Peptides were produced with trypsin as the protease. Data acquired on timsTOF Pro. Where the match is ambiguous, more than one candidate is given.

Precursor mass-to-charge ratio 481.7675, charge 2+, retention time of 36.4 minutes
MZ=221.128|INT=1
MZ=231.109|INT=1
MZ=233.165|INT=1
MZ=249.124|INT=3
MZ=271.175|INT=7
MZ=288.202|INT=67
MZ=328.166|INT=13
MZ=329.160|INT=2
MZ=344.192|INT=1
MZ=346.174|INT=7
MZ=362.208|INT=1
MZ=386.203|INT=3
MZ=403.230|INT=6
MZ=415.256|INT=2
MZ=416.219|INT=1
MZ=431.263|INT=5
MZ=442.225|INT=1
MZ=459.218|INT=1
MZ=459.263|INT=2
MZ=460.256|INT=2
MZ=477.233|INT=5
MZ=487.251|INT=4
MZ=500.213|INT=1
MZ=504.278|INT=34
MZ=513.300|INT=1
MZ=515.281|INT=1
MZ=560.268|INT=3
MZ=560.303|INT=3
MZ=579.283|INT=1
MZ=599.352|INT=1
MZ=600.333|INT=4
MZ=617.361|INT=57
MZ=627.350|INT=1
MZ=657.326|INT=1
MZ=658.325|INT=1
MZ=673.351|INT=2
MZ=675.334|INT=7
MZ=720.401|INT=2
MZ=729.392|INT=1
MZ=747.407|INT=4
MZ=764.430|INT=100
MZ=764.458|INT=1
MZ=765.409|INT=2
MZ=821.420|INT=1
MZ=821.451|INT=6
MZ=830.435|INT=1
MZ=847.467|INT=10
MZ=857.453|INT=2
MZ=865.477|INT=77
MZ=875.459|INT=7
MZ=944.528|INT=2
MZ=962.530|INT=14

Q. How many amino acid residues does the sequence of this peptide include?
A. 8 residues in total.

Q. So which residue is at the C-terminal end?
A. R, arginine.

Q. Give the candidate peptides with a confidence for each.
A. PTFLTDIR (prob. 0.99)

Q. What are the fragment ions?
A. TF-CO internal at 221.128, TF internal at 249.124, y2-NH3 at 271.175, y2 at 288.202, b3-H2O at 328.166, b3 at 346.174, TFL internal at 362.208, y3-NH3 at 386.203, y3 at 403.230, a4 at 431.263, b4 at 459.263, FLTD internal at 477.233, y4-NH3 at 487.251, y4 at 504.278, b5 at 560.303, y5-H2O at 599.352, y5-NH3 at 600.333, y5 at 617.361, b6-H2O at 657.326, b6 at 675.334, y6-NH3 at 747.407, y6 at 764.430, y7-H2O at 847.467, y7 at 865.477, precursor at 962.530

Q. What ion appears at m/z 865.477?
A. The ion y7 gives the peak at m/z 865.477; it corresponds to the last 7 residues (TFLTDIR), charge 1+.

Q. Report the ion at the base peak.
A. m/z 764.430 is labelled y6, which refers to the last 6 residues (FLTDIR), charge 1+.

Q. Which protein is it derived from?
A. LacI-family transcriptional regulator (CCNA_01556, A0A0H3C7Q7), residues 125 to 132.